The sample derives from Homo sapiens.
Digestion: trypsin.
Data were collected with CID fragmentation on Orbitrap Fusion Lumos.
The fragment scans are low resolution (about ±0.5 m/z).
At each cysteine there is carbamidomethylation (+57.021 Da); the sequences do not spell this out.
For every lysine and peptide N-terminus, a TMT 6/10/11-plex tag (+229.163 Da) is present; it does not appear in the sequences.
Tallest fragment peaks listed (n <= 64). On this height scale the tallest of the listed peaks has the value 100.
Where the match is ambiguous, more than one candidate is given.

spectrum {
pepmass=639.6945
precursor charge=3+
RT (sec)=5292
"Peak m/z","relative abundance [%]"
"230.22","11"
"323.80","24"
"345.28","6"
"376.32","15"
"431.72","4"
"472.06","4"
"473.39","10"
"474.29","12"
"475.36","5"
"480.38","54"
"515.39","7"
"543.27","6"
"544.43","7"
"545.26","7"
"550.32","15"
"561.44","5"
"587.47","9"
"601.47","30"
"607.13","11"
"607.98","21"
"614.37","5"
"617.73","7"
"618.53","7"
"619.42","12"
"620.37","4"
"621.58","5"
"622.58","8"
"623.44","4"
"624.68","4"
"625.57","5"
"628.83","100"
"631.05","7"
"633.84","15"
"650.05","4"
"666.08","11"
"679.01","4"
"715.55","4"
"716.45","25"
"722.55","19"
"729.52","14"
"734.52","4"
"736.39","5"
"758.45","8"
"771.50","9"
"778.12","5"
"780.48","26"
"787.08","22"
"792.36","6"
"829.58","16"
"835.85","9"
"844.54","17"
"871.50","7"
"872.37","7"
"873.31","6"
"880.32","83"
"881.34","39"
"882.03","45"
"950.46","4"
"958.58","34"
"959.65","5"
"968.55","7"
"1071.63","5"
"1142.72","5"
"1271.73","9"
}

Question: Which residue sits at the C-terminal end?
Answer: Lysine [K].

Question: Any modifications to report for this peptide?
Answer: No reportable modification.

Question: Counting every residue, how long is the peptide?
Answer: Its length is 12 residues.

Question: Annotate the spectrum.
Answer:
y6++	480.38
b6	958.58
y8++	601.47
b4	716.45
y3++	323.80
y11++	787.08
y10++	722.55
b5 or y5-NH3	829.58
y1	376.32
p-H2O+++	633.84
b2	474.29
y9++	666.08
b3	587.47
b9	1271.73
b11++	771.50
y4-NH3	758.45
y2-NH3	515.39
b1	345.28
b7	1071.63
y11-H2O++	778.12
b8	1142.72
b2 isotope	475.36

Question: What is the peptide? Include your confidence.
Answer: DELELELAENRK
Match probability: 99%

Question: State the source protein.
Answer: Nuclear mitotic apparatus protein 1 (NUMA1, Q14980), residues 231 to 242.

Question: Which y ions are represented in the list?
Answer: y1, y3, y6, y8, y9, y10 and y11.

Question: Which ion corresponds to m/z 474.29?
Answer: m/z: 474.29 | Ion: b2 | Description: the first 2 residues (DE), charge 1+

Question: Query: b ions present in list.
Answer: b1, b2, b3, b4, b6, b7, b8, b9 and b11.